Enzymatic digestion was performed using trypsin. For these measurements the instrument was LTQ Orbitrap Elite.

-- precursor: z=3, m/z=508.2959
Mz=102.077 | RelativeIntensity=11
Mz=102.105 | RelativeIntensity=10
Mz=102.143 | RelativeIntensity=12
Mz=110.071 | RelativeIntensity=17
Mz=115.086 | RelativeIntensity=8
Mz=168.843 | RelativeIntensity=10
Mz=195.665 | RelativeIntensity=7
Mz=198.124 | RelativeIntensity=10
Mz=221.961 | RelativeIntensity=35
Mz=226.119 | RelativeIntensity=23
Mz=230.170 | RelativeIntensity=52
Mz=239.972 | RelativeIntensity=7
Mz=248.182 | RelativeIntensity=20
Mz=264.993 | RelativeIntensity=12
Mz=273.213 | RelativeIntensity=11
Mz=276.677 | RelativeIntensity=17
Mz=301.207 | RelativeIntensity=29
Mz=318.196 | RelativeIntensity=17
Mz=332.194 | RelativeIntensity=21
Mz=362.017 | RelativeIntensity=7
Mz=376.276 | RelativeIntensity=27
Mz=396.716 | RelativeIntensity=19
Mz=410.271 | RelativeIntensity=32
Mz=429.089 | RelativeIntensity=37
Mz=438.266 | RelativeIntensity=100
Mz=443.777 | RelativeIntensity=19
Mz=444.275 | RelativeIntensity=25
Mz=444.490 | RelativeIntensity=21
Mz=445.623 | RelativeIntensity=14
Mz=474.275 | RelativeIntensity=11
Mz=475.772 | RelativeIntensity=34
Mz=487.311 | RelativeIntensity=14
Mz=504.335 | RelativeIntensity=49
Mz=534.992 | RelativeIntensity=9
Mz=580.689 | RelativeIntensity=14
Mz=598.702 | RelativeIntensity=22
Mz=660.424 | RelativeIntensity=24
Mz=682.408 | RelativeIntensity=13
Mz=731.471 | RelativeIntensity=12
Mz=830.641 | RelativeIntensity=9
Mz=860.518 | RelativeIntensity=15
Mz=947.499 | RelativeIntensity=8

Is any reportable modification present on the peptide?
Yes, report a TMT 6/10/11-plex tag on the N-terminus and a TMT 6/10/11-plex tag on K10.

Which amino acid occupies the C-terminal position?
The residue is lysine (K).

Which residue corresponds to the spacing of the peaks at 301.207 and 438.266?
A residue mass of 137.059, that of histidine (H), matches the observed gap of 137.059.

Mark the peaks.
376.28 → y1 +K[+229.1629]
504.34 → y2 +Q
660.42 → y4 +GV
301.21 → b1 +[+229.1629]-A
438.27 → b2 +H
332.19 → b4²⁺ +PQ
396.72 → b5²⁺ +E
487.31 → y2-NH3
273.21 → a1
410.27 → a2
198.12 → internal PQ-CO
226.12 → internal PQ
110.07 → imm(H)
230.17 → cleaved tag

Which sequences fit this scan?
#1 [+229.1629]-AHPQEAGVQK[+229.1629]	99%

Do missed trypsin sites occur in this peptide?
None were missed.

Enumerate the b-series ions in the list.
b1, b2, b4 and b5.

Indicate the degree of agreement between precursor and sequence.
Against the calculated m/z of 508.2963, the error is -0.7 ppm.

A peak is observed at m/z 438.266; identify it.
The ion observed at m/z 438.266 is b2. It represents the first 2 residues (AH), charge 1+.